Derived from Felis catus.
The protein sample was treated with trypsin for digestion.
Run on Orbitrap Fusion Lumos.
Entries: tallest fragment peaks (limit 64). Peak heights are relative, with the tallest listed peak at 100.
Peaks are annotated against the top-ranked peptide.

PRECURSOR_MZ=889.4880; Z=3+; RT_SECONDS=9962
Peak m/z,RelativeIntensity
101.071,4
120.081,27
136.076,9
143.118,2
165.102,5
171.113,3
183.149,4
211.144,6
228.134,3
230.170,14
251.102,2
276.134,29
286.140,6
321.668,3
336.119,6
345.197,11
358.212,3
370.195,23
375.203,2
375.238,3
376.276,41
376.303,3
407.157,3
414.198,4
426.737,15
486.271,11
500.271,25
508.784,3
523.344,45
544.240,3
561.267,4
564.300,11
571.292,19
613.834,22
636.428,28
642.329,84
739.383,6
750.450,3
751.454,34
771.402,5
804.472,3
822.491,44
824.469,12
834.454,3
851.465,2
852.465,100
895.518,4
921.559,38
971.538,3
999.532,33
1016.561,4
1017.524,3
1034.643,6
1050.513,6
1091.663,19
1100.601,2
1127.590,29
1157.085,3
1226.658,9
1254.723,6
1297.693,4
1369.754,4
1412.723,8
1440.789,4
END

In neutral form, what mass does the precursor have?
2665.442 Da; that is (m/z − 1.00728) times 3.

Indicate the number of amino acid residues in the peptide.
Peptide length = 20 residues.

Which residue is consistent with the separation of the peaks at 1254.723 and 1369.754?
The step is 115.031; aspartate (D) has residue mass 115.027 and matches it.

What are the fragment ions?
y1: 376.276
y2: 523.344
y3: 636.428
y4: 751.454
y5: 822.491
y6: 921.559
y7: 1034.643
y8: 1091.663
y9: 1254.723
y10: 1369.754
y11: 1440.789
b1: 345.197
b3: 571.292
b4: 642.329
b5: 739.383
b6: 852.465
b7: 999.532
b8: 1127.590
b9: 1226.658
b10: 1297.693
b11: 1412.723
a6: 824.469
a7: 971.538
int VA-CO: 143.118
int VA: 171.113
int PI-CO: 183.149
int PI: 211.144
int QV: 228.134
int FQ: 276.134
int VAD: 286.140
int DYG: 336.119
int PIF: 358.212
int FQV: 375.203
int ADYG: 407.157
int QVAD: 414.198
int PIFQ: 486.271
immonium Q: 101.071
immonium F: 120.081
immonium Y: 136.076
cleaved tag: 230.170

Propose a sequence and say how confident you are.
(tmt)-DPEAPIFQVADYGIVADLFK(tmt)
Est. probability: 99%